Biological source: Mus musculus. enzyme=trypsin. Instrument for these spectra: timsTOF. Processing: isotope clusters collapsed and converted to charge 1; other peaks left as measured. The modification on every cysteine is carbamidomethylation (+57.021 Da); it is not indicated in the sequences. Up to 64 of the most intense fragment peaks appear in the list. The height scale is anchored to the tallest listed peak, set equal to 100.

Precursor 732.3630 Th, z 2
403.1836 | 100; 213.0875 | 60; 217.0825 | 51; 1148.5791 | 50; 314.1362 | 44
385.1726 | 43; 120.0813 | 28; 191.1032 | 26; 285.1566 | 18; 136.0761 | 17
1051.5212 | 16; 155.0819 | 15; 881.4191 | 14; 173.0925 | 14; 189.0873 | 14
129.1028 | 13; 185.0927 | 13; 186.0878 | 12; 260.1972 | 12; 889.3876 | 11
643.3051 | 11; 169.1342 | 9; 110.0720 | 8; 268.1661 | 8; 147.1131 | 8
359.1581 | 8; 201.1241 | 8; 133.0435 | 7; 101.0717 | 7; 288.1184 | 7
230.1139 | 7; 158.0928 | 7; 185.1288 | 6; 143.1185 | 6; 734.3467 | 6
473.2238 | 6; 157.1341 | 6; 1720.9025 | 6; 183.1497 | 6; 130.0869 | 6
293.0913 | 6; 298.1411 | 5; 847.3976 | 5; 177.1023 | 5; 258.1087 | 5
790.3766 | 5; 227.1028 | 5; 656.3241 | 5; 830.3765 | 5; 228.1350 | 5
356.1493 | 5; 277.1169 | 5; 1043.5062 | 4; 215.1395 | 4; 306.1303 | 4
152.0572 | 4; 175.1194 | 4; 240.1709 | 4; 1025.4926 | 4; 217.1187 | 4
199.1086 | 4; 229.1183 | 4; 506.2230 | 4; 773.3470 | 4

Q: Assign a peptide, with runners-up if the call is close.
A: SEVPGIFCAGADLK
Confidence: 99%

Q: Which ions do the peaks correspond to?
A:
120.0813	F immonium
129.1028	y1-H2O
130.0869	y1-NH3
133.0435	C(cam) immonium
147.1131	y1
189.0873	a2
217.0825	b2
260.1972	y2
268.1661	PGI internal
298.1411	b3-H2O
734.3467	y7
881.4191	y8
1051.5212	y10
1148.5791	y11